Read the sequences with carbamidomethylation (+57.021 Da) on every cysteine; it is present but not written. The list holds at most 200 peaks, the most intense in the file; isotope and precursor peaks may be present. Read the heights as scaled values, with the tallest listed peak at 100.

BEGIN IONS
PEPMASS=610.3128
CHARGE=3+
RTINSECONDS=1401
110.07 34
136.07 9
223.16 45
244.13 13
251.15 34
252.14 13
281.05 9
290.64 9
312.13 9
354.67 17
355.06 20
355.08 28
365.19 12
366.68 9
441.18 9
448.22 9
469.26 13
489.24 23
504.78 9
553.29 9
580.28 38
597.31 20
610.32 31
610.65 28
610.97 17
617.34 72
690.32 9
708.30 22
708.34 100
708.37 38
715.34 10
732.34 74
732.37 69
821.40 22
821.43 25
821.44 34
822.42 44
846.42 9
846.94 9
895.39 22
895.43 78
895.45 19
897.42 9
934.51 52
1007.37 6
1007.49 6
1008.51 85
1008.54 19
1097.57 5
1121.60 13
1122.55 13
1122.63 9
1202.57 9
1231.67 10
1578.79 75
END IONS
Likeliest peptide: HLGGSQELLNYKQEGR
Conf.: 65%
Could also be: -
Peak labels: 489.24 = y_4, 617.34 = y_5, 1578.79 = y_14, 846.42 = y_15^2+, 251.15 = b_2, 365.19 = b_4, 580.28 = b_6, 290.64 = b_6^2+, 822.42 = b_8, 223.16 = a_2, 110.07 = Imm-H, 136.07 = Imm-Y

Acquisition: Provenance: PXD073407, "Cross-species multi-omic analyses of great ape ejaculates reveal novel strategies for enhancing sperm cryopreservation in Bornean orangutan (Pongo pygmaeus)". The study's record names Pan troglodytes and Pongo pygmaeus. Sample conditions: material: seminal plasma. Protease for the digest: trypsin. The instrument was Orbitrap Fusion.